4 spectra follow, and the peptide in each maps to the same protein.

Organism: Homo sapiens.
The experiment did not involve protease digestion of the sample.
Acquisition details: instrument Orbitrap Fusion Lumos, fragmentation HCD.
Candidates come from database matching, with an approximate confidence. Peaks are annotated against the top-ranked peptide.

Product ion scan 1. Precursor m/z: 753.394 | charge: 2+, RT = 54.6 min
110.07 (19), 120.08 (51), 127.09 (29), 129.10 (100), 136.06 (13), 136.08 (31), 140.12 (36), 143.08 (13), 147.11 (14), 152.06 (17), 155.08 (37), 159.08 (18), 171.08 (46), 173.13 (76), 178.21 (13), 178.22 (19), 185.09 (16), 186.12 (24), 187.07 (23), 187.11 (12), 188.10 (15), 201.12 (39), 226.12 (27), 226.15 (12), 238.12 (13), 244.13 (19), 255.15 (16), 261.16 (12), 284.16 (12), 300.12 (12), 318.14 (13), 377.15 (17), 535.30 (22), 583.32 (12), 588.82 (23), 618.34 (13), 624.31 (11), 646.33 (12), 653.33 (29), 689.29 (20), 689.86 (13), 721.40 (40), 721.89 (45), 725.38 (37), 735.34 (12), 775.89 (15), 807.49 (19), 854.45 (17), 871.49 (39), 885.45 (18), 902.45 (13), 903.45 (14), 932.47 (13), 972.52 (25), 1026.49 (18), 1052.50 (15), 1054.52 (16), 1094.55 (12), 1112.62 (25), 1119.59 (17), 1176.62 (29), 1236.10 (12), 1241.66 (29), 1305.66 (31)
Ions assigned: 147.11 is y1 +K, 261.16 is y2 +N, 618.34 is y5 +LPM(+15.99), 871.49 is y7 +PR, 972.52 is y8 +T, 1119.59 is y9 +F, 1176.62 is y10 +G, 588.82 is y10^2+, 1305.66 is y11 +E, 653.33 is y11^2+, 201.12 is b2 +SI, 129.10 is y1-18, 244.13 is y2-17, 854.45 is y7-17, 1112.62 is y10-64, 1241.66 is y11-64, 173.13 is a2, 721.40 is p-64^2+, 725.38 is int. PRLPM(+15.99)N, 120.08 is immonium F, 721.89 is p-64^2+ isotope
Best hit: SIEGFTPRLPM(+15.99)NK
Match probability: 99%

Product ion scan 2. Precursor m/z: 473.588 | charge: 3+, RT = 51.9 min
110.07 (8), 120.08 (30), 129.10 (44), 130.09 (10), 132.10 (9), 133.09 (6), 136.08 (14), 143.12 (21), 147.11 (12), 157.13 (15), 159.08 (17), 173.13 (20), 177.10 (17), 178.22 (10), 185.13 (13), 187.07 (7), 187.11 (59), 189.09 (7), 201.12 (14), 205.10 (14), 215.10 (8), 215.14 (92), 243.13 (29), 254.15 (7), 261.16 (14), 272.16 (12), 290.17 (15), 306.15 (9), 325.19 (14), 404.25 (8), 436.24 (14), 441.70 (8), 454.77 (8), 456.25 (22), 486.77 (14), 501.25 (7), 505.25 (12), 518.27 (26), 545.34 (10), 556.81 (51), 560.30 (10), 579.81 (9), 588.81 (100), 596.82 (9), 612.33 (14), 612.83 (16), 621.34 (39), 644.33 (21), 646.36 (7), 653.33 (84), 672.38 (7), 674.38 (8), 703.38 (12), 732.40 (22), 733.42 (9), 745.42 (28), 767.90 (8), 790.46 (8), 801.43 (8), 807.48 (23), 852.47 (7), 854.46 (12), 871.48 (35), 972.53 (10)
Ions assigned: 147.11 is y1 +K, 261.16 is y2 +N, 505.25 is y4 +PM(+15.99), 871.48 is y7 +PRL, 436.24 is y7^2+, 972.53 is y8 +T, 486.77 is y8^2+, 560.30 is y9^2+ +F, 588.81 is y10^2+ +G, 653.33 is y11^2+ +E, 243.13 is b2 +IE, 801.43 is b7, 579.81 is b10^2+ +LPM(+15.99), 129.10 is y1-18, 130.09 is y1-17, 807.48 is y7-64, 854.46 is y7-17, 404.25 is y7-64^2+, 454.77 is y8-64^2+, 556.81 is y10-64^2+, 621.34 is y11-64^2+, 644.33 is y11-18^2+, 215.14 is a2, 272.16 is a3, 159.08 is int. EG-28, 177.10 is int. GF-28, 187.07 is int. EG, 205.10 is int. GF, 306.15 is int. GFT, 120.08 is immonium F
Best hit: IEGFTPRLPM(+15.99)NK
Match probability: 99%

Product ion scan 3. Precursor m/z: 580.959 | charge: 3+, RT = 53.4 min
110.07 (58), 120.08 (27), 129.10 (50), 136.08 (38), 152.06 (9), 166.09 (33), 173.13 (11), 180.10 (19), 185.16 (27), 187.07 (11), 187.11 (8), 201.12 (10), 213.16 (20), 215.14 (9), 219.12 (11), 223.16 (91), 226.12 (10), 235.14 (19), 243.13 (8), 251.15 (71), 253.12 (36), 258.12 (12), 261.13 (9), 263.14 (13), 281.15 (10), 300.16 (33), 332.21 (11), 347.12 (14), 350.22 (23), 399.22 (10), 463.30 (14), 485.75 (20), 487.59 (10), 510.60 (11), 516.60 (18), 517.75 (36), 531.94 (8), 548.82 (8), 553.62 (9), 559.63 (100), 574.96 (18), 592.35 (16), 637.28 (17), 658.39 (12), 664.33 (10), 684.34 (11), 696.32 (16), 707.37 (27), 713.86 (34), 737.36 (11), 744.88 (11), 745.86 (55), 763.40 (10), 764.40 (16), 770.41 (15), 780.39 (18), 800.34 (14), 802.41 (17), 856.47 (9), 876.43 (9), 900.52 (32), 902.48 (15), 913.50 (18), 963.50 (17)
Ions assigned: 166.09 is y1 +F, 253.12 is y2 +S, 876.43 is y7, 517.75 is y9^2+ +GT, 696.32 is y12^2+ +LED, 745.86 is y13^2+ +V, 802.41 is y14^2+ +I, 251.15 is b2 +HI, 350.22 is b3 +V, 463.30 is b4 +L, 592.35 is b5 +E, 707.37 is b6 +D, 764.40 is b7 +G, 744.88 is b13^2+, 684.34 is y6-64, 485.75 is y9-64^2+, 664.33 is y12-64^2+, 713.86 is y13-64^2+, 770.41 is y14-64^2+, 332.21 is b3-18, 223.16 is a2, 559.63 is p-64^3+, 574.96 is p-18^3+, 185.16 is int. IV-28, 213.16 is int. IV, 215.14 is int. LE-28, 243.13 is int. LE, 110.07 is immonium H, 120.08 is immonium F, 136.08 is immonium Y
Best hit: HIVLEDGTKM(+15.99)KGYSF
Match probability: 99%

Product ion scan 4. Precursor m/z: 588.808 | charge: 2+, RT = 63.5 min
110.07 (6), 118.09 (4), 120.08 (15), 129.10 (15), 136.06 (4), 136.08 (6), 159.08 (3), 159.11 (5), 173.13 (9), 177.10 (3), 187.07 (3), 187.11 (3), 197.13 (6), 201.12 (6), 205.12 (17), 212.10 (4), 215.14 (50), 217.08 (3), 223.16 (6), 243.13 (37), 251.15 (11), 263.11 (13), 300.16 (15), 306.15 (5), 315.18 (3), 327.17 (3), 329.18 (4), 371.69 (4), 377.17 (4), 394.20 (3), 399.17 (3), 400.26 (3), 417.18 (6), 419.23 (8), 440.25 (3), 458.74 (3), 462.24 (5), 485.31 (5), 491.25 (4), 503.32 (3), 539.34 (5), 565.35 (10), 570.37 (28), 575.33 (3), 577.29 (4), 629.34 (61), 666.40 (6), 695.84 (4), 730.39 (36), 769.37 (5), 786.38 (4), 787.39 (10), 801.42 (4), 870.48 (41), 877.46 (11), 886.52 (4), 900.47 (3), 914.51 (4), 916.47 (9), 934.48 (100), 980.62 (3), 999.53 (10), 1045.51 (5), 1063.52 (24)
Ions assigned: 263.11 is y2 +PM(+15.99), 629.34 is y5 +PRL, 315.18 is y5^2+, 730.39 is y6 +T, 877.46 is y7 +F, 934.48 is y8 +G, 1063.52 is y9 +E, 243.13 is b2 +IE, 300.16 is b3 +G, 801.42 is b7, 914.51 is b8 +L, 565.35 is y5-64, 666.40 is y6-64, 870.48 is y8-64, 916.47 is y8-18, 458.74 is y8-18^2+, 999.53 is y9-64, 1045.51 is y9-18, 215.14 is a2, 886.52 is a8, 159.08 is int. EG-28, 187.07 is int. EG, 306.15 is int. GFT, 120.08 is immonium F
Best hit: IEGFTPRLPM(+15.99)
Match probability: 99%

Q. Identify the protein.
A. Carbamoyl-phosphate synthase [ammonia], mitochondrial (CPS1, P31327).

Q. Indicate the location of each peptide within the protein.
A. HIVLEDGTKMKGYSF (47-61), SIEGFTPRLPMNK (819-831), IEGFTPRLPM (820-829), IEGFTPRLPMNK (820-831).

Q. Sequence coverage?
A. The peptides include 28 of the 1500 residues of the protein (2%).